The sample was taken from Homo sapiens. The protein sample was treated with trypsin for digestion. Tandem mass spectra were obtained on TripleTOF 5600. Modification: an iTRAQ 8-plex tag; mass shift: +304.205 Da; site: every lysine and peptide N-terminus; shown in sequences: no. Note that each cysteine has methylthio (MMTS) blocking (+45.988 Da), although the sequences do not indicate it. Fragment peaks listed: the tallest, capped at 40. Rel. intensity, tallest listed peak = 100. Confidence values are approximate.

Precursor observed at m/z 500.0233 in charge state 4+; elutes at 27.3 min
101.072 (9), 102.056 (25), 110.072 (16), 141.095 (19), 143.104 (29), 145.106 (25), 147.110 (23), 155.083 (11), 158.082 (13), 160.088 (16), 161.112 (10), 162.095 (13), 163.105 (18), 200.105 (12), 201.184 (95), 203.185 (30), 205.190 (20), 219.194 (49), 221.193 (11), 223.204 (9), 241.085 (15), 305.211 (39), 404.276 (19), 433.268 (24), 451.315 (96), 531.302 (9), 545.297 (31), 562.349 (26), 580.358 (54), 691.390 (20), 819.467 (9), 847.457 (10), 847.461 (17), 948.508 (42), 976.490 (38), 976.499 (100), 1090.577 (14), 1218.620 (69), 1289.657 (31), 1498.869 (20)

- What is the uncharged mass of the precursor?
  The neutral mass is 1996.064 Da, from (m/z − 1.00728) × 4.

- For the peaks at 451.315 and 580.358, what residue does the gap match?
  The two peaks differ by 129.043; this matches glutamate (E), residue mass 129.043.

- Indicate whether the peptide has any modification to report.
  No, none to report.

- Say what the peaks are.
  451.315: y_1 | 580.358: y_2 | 433.268: b_1 | 847.457: b_4 | 976.499: b_5 | 545.297: b_6 2+ | 1218.620: b_7 | 1289.657: b_8 | 562.349: y_2-H2O | 691.390: y_3-NH3 | 101.072: imm(Q) | 305.211: whole tag

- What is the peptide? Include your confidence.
  QREEEIEAQEK - confident